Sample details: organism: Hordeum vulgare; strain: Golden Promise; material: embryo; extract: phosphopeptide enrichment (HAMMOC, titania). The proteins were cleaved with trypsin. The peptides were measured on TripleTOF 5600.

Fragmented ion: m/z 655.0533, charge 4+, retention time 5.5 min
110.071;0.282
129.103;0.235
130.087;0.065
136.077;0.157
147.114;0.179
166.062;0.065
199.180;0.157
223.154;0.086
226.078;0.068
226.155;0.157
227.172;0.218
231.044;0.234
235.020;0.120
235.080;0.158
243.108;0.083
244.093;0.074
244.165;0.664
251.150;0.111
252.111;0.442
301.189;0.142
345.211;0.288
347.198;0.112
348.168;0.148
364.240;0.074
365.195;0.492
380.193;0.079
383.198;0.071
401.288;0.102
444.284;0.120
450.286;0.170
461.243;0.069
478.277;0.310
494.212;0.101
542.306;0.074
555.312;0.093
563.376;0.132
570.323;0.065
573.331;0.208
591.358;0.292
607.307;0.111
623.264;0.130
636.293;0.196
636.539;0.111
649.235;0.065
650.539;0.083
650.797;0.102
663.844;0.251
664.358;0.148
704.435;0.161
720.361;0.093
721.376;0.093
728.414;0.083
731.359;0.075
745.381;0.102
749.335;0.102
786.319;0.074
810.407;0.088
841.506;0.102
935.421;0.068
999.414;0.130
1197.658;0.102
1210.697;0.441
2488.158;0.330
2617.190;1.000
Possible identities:
1) ILNHLIHNQNEYC[+305.0682]M[+15.9949]EVTPK | probable
Modifications: glutathionylation on C13 and oxidation on M14
Molecular formula: C110H173N31O37S3
Monoisotopic mass: 2616.1771 Da
Cleavages seen: 15 of 18
Fragment ions: immonium H (110.071), y1-H2O (129.103), y1-NH3 (130.087), immonium Y (136.077), y1 (147.114), a2 (199.180), y2-H2O (226.155), b2 (227.172), y2 (244.165), y3 (345.211), int. LNH (365.195), y4 (444.284), b4-NH3 (461.243), b4 (478.277), int. HNQN (494.212), b9++ (542.306), y5-H2O (555.312), y5 (573.331), b5 (591.358), p-H2O++++ (650.539), p-NH3++++ (650.797), b11++ (663.844), b6 (704.435), y6 (720.361), b12++ (745.381), b7 (841.506), b10 (1197.658), p (2617.190)